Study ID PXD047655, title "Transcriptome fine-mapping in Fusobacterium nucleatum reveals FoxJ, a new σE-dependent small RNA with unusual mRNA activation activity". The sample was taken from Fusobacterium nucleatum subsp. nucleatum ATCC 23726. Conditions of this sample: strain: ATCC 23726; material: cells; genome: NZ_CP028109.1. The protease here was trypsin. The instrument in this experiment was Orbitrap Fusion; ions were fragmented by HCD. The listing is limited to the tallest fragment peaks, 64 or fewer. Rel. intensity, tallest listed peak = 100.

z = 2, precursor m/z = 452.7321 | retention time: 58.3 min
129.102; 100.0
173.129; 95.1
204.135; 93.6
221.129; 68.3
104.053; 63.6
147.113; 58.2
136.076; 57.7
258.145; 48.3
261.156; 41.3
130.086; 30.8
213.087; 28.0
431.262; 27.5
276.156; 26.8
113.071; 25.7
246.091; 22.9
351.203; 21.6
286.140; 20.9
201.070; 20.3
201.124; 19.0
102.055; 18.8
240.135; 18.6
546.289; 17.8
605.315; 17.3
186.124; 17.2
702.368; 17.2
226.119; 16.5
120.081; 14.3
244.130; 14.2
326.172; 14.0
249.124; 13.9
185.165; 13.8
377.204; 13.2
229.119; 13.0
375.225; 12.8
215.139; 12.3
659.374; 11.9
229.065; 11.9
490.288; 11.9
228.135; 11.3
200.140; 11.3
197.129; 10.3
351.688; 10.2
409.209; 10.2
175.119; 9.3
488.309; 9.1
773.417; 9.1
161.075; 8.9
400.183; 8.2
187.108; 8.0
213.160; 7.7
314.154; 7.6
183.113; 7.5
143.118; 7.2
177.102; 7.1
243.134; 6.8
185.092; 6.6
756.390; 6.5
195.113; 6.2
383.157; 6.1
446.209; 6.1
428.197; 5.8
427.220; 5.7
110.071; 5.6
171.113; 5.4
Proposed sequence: MNLDGLNK
Estimated probability: 99%
Modified residues: none
Molecular formula: C37H65N11O13S
Precursor mass error: +1.4 ppm
Backbone bonds with an ion: 6 of 7
Protein match: Tetratricopeptide repeat protein (HMPREF0397_1312, D5RDM7)
Organism: Fusobacterium nucleatum
Measured neutral mass: 903.450 Da
Stretches of unproven order: G5-L6
Marked peaks:
  147.113 y1
  261.156 y2
  431.262 y4
  546.289 y5
  659.374 y6
  773.417 y7
  246.091 b2
  129.102 y1-H2O
  130.086 y1-NH3
  244.130 y2-NH3
  756.390 y7-NH3
  229.065 b2-NH3
  286.140 int(LDG)
  400.183 int(NLDG)
  104.053 M immonium